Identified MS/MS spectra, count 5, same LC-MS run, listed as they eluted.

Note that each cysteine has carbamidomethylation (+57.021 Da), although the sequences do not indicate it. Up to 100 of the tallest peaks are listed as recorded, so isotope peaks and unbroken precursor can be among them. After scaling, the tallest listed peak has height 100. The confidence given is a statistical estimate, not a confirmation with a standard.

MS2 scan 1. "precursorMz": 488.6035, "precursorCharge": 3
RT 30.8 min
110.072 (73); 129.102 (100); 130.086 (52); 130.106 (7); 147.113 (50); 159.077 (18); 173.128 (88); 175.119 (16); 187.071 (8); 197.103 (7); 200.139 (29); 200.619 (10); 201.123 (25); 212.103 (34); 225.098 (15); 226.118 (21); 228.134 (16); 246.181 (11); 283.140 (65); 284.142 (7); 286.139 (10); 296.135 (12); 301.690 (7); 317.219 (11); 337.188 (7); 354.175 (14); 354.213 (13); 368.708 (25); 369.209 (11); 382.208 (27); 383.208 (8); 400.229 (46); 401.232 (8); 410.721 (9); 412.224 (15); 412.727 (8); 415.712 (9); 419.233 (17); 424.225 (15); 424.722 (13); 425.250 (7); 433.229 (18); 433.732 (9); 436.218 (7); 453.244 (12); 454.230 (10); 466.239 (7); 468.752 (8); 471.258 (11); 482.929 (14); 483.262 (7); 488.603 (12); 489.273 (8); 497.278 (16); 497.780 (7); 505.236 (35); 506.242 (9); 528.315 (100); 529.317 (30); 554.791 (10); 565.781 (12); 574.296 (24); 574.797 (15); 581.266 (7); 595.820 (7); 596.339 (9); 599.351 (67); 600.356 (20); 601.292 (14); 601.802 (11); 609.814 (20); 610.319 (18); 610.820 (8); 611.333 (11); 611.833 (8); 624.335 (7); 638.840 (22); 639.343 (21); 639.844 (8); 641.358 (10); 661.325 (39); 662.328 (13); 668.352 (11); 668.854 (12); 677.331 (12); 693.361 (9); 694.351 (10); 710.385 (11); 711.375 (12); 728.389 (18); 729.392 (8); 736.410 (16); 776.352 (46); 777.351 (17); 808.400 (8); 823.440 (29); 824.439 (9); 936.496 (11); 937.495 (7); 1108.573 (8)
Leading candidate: KNLDGISHAPNAVK
Est. probability: 99%
Close rivals: none close
Bonds covered: 11 of 13 | Protein match: Gamma-glutamyl hydrolase (GGH, Q92820)
Marked peaks:
y1: 147.113
y2: 246.181
y3: 317.219
y5: 528.315
y6: 599.351
y7: 736.410
y7^2: 368.708
y8: 823.440
y8^2: 412.224
y10^2: 497.278
y11: 1108.573
y11^2: 554.791
y12^2: 611.333
y13^2: 668.352
b4: 471.258
b6: 641.358
b7: 728.389
b8^2: 433.229
b9: 936.496
b9^2: 468.752
b11^2: 574.296
b12^2: 609.814
y1-H2O: 129.102
y1-NH3: 130.086
b2-NH3: 226.118
b4-H2O: 453.244
b4-NH3: 454.230
b6-NH3: 624.335
b7-H2O: 710.385
b8-H2O^2: 424.225
b11-NH3^2: 565.781
precursor-NH3^3: 482.929
precursor^3: 488.603
int. IS-CO: 173.128
int. SH-CO: 197.103
int. NL-CO: 200.139
int. IS: 201.123
int. PN: 212.103
int. SH: 225.098
int. NL: 228.134
int. APN: 283.140
int. LDG: 286.139
int. SHA: 296.135
int. APNA: 354.175
int. PNAV: 382.208
H immonium: 110.072
y1-H2O 13C: 130.106
int. APN 13C: 284.142
y7^2 13C: 369.209
int. PNAV 13C: 383.208
y8^2 13C: 412.727
b8^2 13C: 433.732
precursor-NH3^3 13C: 483.262
y10^2 13C: 497.780
y5 13C: 529.317
b11^2 13C: 574.797
y6 13C: 600.356
b12^2 13C: 610.319
b12^2 13C2: 610.820
y12^2 13C: 611.833
y13^2 13C: 668.854
b7 13C: 729.392
y8 13C: 824.439
b9 13C: 937.495

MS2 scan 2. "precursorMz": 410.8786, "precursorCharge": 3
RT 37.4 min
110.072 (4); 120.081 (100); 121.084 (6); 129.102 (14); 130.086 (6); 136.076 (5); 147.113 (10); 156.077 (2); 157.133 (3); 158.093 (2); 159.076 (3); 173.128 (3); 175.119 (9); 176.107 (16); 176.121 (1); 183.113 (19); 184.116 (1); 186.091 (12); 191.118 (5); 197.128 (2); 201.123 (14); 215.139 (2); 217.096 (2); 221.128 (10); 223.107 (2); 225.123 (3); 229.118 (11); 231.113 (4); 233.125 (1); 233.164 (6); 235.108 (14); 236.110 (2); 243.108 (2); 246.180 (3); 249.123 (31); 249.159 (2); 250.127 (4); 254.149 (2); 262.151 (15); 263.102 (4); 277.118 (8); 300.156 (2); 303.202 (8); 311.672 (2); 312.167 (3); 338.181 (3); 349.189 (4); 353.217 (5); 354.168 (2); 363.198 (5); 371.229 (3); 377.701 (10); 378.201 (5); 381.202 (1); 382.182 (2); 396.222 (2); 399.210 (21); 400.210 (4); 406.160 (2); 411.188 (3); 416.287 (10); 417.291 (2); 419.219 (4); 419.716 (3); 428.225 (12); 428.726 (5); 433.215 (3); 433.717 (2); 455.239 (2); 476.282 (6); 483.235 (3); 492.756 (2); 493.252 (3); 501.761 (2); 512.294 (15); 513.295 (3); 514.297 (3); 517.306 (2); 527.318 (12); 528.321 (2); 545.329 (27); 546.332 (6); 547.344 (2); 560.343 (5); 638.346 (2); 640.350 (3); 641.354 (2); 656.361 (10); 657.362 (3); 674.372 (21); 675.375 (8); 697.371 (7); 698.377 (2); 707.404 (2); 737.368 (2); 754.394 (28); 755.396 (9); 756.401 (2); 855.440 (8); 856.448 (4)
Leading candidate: LN[Deamidated]FTGGQLHSR
Est. probability: 99%
Close rivals: none close
Bonds covered: 9 of 10 | Protein match: Gamma-glutamyl hydrolase (GGH, Q92820)
Marked peaks:
y1: 175.119
y2: 262.151
y3: 399.210
y4: 512.294
y5: 640.350
y6: 697.371
y6^2: 349.189
y7: 754.394
y7^2: 377.701
y8: 855.440
y8^2: 428.225
y9^2: 501.761
b2: 229.118
y1-NH3: 158.093
y3-H2O: 381.202
y3-NH3: 382.182
y5-H2O^2: 311.672
y5-NH3^2: 312.167
y7-NH3: 737.368
y8-H2O^2: 419.219
y8-NH3^2: 419.716
y9-H2O^2: 492.756
a2: 201.123
int. TG: 159.076
int. FT-CO: 221.128
int. FT-H2O: 231.113
int. N[Deamidated]F-CO: 235.108
int. GGQ: 243.108
int. FT: 249.123
int. N[Deamidated]F: 263.102
int. LHS: 338.181
H immonium: 110.072
F immonium: 120.081
F immonium 13C: 121.084
y1 13C: 176.121
int. N[Deamidated]F-CO 13C: 236.110
int. FT 13C: 250.127
y7^2 13C: 378.201
y3 13C: 400.210
y8^2 13C: 428.726
y4 13C: 513.295
y5 13C: 641.354
y6 13C: 698.377
y7 13C: 755.396
y7 13C2: 756.401
y8 13C: 856.448

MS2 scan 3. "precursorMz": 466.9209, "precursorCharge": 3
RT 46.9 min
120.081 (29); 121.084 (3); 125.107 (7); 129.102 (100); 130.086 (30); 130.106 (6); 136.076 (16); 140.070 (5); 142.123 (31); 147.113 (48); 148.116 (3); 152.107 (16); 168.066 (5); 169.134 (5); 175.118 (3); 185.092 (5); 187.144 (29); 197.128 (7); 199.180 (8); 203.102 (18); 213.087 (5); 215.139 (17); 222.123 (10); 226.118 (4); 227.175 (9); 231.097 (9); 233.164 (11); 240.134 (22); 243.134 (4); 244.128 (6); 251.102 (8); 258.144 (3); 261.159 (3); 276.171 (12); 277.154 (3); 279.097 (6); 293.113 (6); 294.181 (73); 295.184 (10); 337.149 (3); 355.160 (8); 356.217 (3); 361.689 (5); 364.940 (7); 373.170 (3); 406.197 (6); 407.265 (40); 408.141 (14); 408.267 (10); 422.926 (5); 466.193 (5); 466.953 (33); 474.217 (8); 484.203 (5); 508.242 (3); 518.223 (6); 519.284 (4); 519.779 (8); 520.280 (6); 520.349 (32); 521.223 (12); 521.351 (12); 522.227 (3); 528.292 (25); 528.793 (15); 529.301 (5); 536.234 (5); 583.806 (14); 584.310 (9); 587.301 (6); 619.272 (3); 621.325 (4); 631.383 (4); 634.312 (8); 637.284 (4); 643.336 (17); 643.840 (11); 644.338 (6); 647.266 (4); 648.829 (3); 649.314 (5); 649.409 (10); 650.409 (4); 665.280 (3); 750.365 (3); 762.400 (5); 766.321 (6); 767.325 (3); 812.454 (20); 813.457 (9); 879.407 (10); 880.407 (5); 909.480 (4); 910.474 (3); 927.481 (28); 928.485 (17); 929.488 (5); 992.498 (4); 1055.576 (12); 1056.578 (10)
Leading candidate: LTEKDYEILFK
Est. probability: 99%
Close rivals: none close
Bonds covered: 10 of 10 | Protein match: Gamma-glutamyl hydrolase (GGH, Q92820)
Marked peaks:
y1: 147.113
y2: 294.181
y3: 407.265
y4: 520.349
y6: 812.454
y7: 927.481
y8: 1055.576
y8^2: 528.292
y10^2: 643.336
b2: 215.139
b5: 587.301
b6: 750.365
b7: 879.407
b8: 992.498
y1-H2O: 129.102
y1-NH3: 130.086
y2-H2O: 276.171
y2-NH3: 277.154
y5-H2O: 631.383
y8-H2O^2: 519.284
y8-NH3^2: 519.779
y9-H2O^2: 583.806
b2-H2O: 197.128
a2: 187.144
int. IL-CO: 199.180
int. TE-CO: 203.102
int. TE-H2O: 213.087
int. IL: 227.175
int. TE: 231.097
int. LF-CO: 233.164
int. EK-H2O: 240.134
int. EI: 243.134
int. KD: 244.128
int. DY-CO: 251.102
int. EK: 258.144
int. LF: 261.159
int. DY: 279.097
int. YE: 293.113
int. EKD-H2O: 355.160
int. EIL: 356.217
int. EKD: 373.170
int. YEI: 406.197
int. DYE: 408.141
int. TEKD: 474.217
int. DYEI: 521.223
int. EKDY: 536.234
F immonium: 120.081
Y immonium: 136.076
F immonium 13C: 121.084
y1-H2O 13C: 130.106
y1 13C: 148.116
y2 13C: 295.184
y3 13C: 408.267
y8-NH3^2 13C: 520.280
y4 13C: 521.351
int. DYEI 13C: 522.227
y8^2 13C: 528.793
y9-H2O^2 13C: 584.310
y10^2 13C: 643.840
y10^2 13C2: 644.338
y6 13C: 813.457
b7 13C: 880.407
y7 13C: 928.485
y7 13C2: 929.488
y8 13C: 1056.578

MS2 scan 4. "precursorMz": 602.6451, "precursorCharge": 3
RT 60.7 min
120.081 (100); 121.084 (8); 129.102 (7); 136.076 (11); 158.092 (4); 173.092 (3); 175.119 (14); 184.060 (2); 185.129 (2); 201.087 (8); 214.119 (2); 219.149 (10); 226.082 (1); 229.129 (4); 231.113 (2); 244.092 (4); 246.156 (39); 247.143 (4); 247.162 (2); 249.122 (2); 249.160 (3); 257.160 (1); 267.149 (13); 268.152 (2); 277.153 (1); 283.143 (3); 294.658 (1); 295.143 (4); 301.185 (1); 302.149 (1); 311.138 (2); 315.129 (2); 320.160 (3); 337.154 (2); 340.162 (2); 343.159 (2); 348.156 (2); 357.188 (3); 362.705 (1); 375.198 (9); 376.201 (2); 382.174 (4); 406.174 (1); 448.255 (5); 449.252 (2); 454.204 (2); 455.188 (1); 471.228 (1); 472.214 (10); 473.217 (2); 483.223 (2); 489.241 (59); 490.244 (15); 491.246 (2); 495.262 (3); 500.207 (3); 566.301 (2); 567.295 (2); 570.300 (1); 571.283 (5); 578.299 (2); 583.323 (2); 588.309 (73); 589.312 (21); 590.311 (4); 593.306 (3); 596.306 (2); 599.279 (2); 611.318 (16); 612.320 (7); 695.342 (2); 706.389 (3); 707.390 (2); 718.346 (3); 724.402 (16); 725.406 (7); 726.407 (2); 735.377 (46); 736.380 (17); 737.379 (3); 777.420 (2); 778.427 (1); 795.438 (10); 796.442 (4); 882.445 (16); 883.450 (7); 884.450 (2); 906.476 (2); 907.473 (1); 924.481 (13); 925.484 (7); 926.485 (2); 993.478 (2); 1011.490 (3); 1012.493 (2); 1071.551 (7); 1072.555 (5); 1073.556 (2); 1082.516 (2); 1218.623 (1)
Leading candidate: KTAFYLAEFFVNEAR
Est. probability: 99%
Close rivals: none close
Bonds covered: 12 of 14 | Protein match: Gamma-glutamyl hydrolase (GGH, Q92820)
Marked peaks:
y1: 175.119
y2: 246.156
y3: 375.198
y4: 489.241
y5: 588.309
y5^2: 294.658
y6: 735.377
y7: 882.445
y8: 1011.490
y9: 1082.516
b3: 301.185
b4: 448.255
b5: 611.318
b6: 724.402
b6^2: 362.705
b7: 795.438
b8: 924.481
b9: 1071.551
b10: 1218.623
y1-NH3: 158.092
y2-NH3: 229.129
y3-H2O: 357.188
y4-H2O: 471.228
y4-NH3: 472.214
y5-H2O: 570.300
y5-NH3: 571.283
y6-NH3: 718.346
y8-H2O: 993.478
b5-H2O: 593.306
b6-H2O: 706.389
b8-H2O: 906.476
a5: 583.323
int. TA: 173.092
int. LA: 185.129
int. AE: 201.087
int. VN: 214.119
int. FV-CO: 219.149
int. NE-H2O: 226.082
int. NE: 244.092
int. FV: 247.143
int. YL-CO: 249.160
int. FF-CO: 267.149
int. YL: 277.153
int. FY-CO: 283.143
int. FF: 295.143
int. TAF-H2O: 302.149
int. FY: 311.138
int. NEA: 315.129
int. TAF: 320.160
int. VNE: 343.159
int. AEF: 348.156
int. AFY: 382.174
int. TAFY: 483.223
int. AFYL: 495.262
F immonium: 120.081
Y immonium: 136.076
F immonium 13C: 121.084
int. FF-CO 13C: 268.152
y3 13C: 376.201
y4-NH3 13C: 473.217
y4 13C: 490.244
y4 13C2: 491.246
y5 13C: 589.312
y5 13C2: 590.311
b5 13C: 612.320
b6-H2O 13C: 707.390
b6 13C: 725.406
b6 13C2: 726.407
y6 13C: 736.380
y6 13C2: 737.379
b7 13C: 796.442
y7 13C: 883.450
y7 13C2: 884.450
b8-H2O 13C: 907.473
b8 13C: 925.484
b8 13C2: 926.485
y8 13C: 1012.493
b9 13C: 1072.555
b9 13C2: 1073.556

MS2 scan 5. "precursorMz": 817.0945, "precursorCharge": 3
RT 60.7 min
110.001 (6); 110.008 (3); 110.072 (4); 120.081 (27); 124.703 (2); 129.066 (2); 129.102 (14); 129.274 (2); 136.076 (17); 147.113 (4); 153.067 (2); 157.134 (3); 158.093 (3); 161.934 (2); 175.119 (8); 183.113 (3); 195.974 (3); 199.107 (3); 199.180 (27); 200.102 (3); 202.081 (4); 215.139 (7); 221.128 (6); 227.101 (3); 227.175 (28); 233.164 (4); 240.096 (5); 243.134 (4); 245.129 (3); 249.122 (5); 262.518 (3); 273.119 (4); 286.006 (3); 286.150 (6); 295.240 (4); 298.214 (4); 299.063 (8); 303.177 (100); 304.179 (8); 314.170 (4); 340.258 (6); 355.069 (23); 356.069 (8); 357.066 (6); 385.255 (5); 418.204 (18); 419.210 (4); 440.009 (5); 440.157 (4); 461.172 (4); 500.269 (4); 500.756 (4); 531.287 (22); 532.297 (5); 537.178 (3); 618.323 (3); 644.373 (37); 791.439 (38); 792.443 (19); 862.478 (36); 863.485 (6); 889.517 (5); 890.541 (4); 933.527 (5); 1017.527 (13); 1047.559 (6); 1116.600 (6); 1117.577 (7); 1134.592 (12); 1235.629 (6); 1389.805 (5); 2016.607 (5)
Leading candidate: LLLAEQGYEVAQSNAAFILDQR
Est. probability: 99%
Close rivals: none close
Bonds covered: 13 of 21 | Protein match: Protein sel-1 homolog 1 (SEL1L, Q9UBV2)
Marked peaks:
y1: 175.119
y2: 303.177
y3: 418.204
y4: 531.287
y5: 644.373
y6: 791.439
y7: 862.478
y9: 1047.559
y10: 1134.592
b2: 227.175
b3: 340.258
b9: 1017.527
b10: 1116.600
y1-NH3: 158.093
y2-NH3: 286.150
a2: 199.180
int. AQ: 200.102
int. SN: 202.081
int. SNA: 273.119
int. LLA: 298.214
int. LAE: 314.170
F immonium: 120.081
Y immonium: 136.076
y2 13C: 304.179
y3 13C: 419.210
y6 13C: 792.443
y7 13C: 863.485

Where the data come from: Sample organism: Homo sapiens. Method used for fragmentation: HCD.